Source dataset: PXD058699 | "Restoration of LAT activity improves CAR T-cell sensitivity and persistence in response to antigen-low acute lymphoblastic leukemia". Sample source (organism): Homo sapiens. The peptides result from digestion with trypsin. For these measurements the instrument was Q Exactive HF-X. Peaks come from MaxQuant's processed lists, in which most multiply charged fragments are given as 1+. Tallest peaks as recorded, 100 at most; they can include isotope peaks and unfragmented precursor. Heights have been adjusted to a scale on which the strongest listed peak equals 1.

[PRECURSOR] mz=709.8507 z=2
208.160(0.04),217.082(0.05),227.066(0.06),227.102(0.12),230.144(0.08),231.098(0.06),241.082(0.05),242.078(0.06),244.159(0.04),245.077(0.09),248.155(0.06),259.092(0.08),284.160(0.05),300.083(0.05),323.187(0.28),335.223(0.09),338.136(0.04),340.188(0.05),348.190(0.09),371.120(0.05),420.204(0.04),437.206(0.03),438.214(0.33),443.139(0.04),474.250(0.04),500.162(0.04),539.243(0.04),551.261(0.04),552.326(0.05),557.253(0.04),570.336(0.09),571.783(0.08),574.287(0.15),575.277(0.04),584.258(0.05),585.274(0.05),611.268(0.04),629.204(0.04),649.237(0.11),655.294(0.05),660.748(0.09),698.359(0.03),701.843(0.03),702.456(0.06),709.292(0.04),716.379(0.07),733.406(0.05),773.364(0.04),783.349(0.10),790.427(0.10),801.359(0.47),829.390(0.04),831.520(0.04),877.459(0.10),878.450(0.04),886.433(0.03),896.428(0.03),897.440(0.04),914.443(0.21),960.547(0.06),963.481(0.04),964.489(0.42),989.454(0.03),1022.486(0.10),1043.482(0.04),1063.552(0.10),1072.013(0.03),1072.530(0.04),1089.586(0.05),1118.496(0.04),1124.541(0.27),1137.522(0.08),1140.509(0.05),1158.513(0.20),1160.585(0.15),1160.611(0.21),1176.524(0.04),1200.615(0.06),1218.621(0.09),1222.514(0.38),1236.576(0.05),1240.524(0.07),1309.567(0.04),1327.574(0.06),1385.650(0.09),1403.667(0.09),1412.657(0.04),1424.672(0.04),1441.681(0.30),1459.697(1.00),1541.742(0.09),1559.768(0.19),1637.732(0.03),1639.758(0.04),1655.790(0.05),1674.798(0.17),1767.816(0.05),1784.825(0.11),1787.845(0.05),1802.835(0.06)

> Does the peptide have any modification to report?
Yes, report a SILAC label on K14.

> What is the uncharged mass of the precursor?
1417.687 Da = 2 × (m/z − 1.00728).

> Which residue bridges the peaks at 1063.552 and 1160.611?
The distance between the peaks is 97.059, which fits the residue mass of proline (P), 97.053.

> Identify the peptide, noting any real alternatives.
EEPVSSGPEEAVGK[+4.0251], confident

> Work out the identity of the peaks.
208.160 y2
733.406 y7
790.427 y8
877.459 y9
964.489 y10
1063.552 y11
1160.611 y12
259.092 b2
783.349 b8
716.379 y7-NH3
241.082 b2-H2O
338.136 b3-H2O
437.206 b4-H2O
611.268 b6-H2O
231.098 a2
878.450 y9 M+1

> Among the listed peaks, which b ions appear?
b2 and b8.

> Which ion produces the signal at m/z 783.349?
At m/z 783.349 the ion is b8, which denotes the first 8 residues (EEPVSSGP), charge 1+.